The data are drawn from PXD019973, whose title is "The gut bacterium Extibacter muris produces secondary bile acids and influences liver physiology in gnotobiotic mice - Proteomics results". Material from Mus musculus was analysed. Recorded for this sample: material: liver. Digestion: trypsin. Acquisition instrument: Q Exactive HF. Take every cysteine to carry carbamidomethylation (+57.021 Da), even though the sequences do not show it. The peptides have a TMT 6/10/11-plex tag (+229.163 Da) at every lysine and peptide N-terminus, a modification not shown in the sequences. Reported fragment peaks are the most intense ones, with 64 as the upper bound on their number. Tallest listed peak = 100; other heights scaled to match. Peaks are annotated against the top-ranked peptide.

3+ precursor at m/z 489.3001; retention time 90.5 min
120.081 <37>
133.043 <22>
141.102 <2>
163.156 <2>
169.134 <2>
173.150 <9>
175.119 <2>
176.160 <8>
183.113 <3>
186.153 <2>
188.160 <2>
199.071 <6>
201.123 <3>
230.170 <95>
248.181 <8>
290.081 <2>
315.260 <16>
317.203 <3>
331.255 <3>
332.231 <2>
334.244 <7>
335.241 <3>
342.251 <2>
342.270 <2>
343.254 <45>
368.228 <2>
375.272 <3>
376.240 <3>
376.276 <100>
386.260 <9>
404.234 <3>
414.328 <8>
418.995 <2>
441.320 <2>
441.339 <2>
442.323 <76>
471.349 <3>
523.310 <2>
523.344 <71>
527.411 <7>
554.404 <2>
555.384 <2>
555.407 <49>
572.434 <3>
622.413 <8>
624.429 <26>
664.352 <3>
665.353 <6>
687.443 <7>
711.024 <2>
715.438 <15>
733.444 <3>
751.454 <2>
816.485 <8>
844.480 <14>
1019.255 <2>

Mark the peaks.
{"imm F": 120.081, "imm C(cam)": 133.043, "whole tag": 230.170, "internal CE": 290.081, "a1": 315.260, "b1": 343.254, "y1": 376.276, "a2": 414.328, "b2": 442.323, "y2": 523.344, "a3": 527.411, "b3": 555.407, "y3": 622.413, "a4": 687.443, "b4": 715.438, "y4-H2O": 733.444, "y4": 751.454, "a5": 816.485, "b5": 844.480}

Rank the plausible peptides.
1) LVLCEVFK 99%

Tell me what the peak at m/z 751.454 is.
Identity of m/z 751.454: y4 - the last 4 residues (EVFK), charge 1+.

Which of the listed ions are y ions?
y1, y2, y3 and y4.